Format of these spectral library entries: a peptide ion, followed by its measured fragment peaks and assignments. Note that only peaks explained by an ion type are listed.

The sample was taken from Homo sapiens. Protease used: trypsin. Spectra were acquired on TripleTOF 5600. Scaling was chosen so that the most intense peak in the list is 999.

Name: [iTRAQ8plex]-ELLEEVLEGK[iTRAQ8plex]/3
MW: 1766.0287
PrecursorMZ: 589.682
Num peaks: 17
102.055 137 E immonium
243.132 188 internal LE
259.091 183 internal EE
305.209 188 tag ion
406.257 82 a1
434.262 373 b1
451.315 789 y1
508.334 985 y2
519.354 104 a2
547.345 602 b2
637.380 719 y3
660.432 380 b3
750.465 366 y4
789.455 283 b4
918.505 999 b5
1017.558 343 b6
1130.675 51 b7
Confidence in the match: firm

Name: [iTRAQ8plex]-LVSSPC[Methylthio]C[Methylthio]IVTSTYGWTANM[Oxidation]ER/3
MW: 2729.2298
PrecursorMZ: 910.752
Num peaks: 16
136.075 318 Y immonium
175.117 273 y1
247.059 136 internal PC[Methylthio]
418.300 999 b1
517.368 409 b2
565.229 227 y4
636.278 182 y5
673.423 547 b4-H2O
691.425 502 b4
737.323 318 y6
937.489 502 b6
980.431 273 y8
1086.465 593 b7
1143.484 136 y9
1244.535 116 y10
1267.574 91 y11-CH4SO
Confidence in the match: firm

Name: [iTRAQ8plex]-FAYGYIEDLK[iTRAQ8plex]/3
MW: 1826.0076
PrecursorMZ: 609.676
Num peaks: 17
136.076 945 Y immonium
305.210 231 tag ion
424.288 165 a1
451.315 999 y1
452.280 509 b1
495.315 64 a2
523.318 411 b2
564.399 172 y2
658.391 59 a3
661.411 37 y3-H2O
679.430 237 y3
686.380 153 b3
743.394 619 b4
790.467 43 y4-H2O
808.478 235 y4
906.473 518 b5
1019.541 80 b6
Confidence in the match: firm

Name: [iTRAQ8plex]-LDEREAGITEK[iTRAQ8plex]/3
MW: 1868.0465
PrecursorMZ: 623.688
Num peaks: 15
390.299 41 a1
418.299 205 b1
451.320 211 y1
533.323 661 b2
580.356 94 y2
594.831 40 b8++
645.351 50 b9++
659.868 37 y9-H2O++
662.372 44 b3
681.397 151 y3
726.378 58 y10++
851.513 50 y5
1058.534 91 b7-NH3
1336.722 222 y9
1869.048 999 p
Confidence in the match: firm